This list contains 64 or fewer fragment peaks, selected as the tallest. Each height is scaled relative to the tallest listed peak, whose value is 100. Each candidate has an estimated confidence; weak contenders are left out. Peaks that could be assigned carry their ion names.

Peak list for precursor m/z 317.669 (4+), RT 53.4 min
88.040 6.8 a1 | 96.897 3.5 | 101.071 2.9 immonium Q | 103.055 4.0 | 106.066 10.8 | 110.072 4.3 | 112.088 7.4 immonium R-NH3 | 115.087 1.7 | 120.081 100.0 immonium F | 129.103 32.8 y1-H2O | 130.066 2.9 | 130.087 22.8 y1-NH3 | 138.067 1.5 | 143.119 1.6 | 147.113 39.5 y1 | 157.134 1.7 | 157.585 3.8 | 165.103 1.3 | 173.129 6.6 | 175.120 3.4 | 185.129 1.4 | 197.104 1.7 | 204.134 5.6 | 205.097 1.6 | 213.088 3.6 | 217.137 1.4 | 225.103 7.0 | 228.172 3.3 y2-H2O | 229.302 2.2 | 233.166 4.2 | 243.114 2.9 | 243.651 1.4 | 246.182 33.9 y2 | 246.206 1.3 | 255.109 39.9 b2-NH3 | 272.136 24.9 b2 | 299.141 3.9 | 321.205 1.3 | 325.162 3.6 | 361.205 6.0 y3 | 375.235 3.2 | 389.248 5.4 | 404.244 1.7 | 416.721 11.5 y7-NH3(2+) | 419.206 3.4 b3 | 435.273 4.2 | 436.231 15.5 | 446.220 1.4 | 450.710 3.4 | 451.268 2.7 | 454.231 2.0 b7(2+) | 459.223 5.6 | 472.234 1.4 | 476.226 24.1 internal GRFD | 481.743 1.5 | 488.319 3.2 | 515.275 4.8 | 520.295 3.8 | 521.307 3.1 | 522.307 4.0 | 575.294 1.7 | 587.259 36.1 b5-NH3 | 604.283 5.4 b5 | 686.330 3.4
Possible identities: {"DRFQGRFDVK": "99%"}
PTMs: none
Chemical formula: C56H86N18O16
Backbone bonds with an ion: 6 of 9
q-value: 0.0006
From protein: Sodium/potassium-transporting ATPase subunit beta-1 (Atp1b1, P14094)
Species: Mus musculus
Neutral mass: 1266.647 Da
Order taken from the database: D1-R2, Q4-G5, R6-F7

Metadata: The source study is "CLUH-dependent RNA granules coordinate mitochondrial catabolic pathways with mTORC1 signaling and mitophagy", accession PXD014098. The biological source of the sample is Mus musculus. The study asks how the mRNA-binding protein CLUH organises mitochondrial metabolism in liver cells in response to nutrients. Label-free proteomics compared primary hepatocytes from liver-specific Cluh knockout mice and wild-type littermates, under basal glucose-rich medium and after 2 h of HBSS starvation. Experimental condition: material: primary hepatocytes; genotype: liver-specific Cluh knockout. Proteolysis: trypsin. MS/MS on Q Exactive, fragmentation by HCD.